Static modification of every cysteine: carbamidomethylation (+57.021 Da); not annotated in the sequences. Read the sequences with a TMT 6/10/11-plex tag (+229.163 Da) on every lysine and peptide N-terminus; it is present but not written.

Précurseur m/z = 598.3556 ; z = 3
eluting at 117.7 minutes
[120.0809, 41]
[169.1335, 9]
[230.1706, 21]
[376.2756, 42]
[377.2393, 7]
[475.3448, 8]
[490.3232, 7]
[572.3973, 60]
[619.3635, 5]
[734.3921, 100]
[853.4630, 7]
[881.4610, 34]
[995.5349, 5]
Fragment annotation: 120.0809 = immonium F; 230.1706 = tag ion; 376.2756 = y1; 377.2393 = b1; 475.3448 = y2; 490.3232 = b2; 572.3973 = y3; 619.3635 = b3; 734.3921 = b4; 853.4630 = a5; 881.4610 = b5
Peptide: FIEDFLQVPVK
Est. probability: 99%
Theoretical neutral mass: 1792.0541 Da; Precursor mass error: -5.1 ppm; Explained intensity: 96%; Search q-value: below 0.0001; Protein's organism: Danio rerio; Measured neutral mass: 1792.045 Da; Residues whose order the peaks leave open: L6-V8

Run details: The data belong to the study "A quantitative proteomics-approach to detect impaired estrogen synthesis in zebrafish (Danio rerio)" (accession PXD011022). In terms of species, the sample is from Danio rerio. Zebrafish were exposed for 21 days to the aromatase inhibitor fadrozole at 0, 0.1, 1 and 10 µg/L in a fish short-term reproduction assay to link aromatase inhibition with reproductive effects. Liver and gonad proteomes of each sex were quantified by TMT-6plex, with the dose groups and replicates pooled into one multiplexed run per tissue. Recorded for this sample: material: testis; time: 21 days exposure. The proteins had been digested by trypsin. The experiment used Q Exactive as its mass spectrometer.